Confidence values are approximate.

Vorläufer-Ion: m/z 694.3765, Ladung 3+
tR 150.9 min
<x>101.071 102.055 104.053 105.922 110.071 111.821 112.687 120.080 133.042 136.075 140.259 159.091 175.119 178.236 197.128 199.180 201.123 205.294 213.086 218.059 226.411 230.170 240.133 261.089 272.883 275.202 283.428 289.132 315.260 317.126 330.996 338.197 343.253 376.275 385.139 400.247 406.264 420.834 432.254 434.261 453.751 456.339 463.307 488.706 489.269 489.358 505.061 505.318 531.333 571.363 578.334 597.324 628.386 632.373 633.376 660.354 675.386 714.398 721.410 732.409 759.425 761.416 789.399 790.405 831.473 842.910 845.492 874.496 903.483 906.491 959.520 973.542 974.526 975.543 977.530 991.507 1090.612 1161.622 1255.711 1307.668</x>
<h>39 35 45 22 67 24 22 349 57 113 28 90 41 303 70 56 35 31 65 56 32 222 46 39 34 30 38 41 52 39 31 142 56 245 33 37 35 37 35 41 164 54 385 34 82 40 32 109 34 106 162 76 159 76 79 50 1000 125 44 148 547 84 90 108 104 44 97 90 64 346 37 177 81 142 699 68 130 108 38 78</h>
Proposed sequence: [TMT6plex]-ILDGMFAIC[Carbamidomethyl]GVPDSK[TMT6plex], probability 99%
Formula: C87[13C]8H155N19[15N]2O26S2 | Theoretical neutral mass: 2080.1103 Da | Error: -1.2 ppm | Matched intensity: 59% | Protein's organism: Felis catus | Precursor neutral mass: 2080.108 Da
Peak assignments:
104.053 imm. M
120.080 imm. F
133.042 imm. C(cam)
197.128 int VP
213.086 int PD
218.059 int C[Carbamidomethyl]G
230.170 tag ion
315.260 a(1)
317.126 int C[Carbamidomethyl]GV
338.197 y(4)^2+
343.253 b(1)
376.275 y(1)
456.339 b(2)
463.307 y(2)
571.363 b(3)
578.334 y(3)
628.386 b(4)
675.386 y(4)
759.425 b(5)
831.473 y(6)
906.491 b(6)
959.520 b(7)-18
977.530 b(7)
991.507 y(7)
1090.612 b(8)
1307.668 b(10)

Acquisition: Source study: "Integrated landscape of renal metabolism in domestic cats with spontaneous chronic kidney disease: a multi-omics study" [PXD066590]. organism=Felis catus. Experimental condition: material: kidney medulla. The digest was prepared with trypsin. The spectra were recorded on Orbitrap Fusion Lumos.